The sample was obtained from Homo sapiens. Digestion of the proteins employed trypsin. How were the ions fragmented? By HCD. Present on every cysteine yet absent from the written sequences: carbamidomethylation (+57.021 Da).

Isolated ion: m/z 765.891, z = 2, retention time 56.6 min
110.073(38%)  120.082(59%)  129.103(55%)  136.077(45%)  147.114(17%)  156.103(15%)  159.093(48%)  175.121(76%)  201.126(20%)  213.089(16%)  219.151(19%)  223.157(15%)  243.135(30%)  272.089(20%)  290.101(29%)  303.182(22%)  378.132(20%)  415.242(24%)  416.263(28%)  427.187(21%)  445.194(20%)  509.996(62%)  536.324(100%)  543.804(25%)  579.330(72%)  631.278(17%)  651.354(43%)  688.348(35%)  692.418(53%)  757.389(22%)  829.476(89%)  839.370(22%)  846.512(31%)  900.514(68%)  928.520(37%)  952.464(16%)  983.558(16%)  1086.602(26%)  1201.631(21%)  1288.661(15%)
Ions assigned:
110.073 imm H
136.077 imm Y
156.103 b1+
159.093 imm W
175.121 y1+
243.135 b2+
272.089 internal SSD-H2O
290.101 internal SSD
303.182 y2+
415.242 y6++
416.263 y3+
427.187 b4-H2O+
445.194 b4+
543.804 y8++
579.330 y4+
631.278 b5+
688.348 y11++
692.418 y5+
757.389 parent-NH3++
829.476 y6+
839.370 b7+
900.514 y7+
952.464 b8+
1086.602 y8+
1201.631 y9+
1288.661 y10+
Peptide call: (+42.01)-LSSDWAHLYLQR
Confidence in the match: near certain, 99%
Competing matches: none in contention
PTMs: acetylation on the N-terminus; Elemental formula: C70H103N19O20; Bonds covered: 11 of 11; Species: Homo sapiens; Neutral mass: 1529.767 Da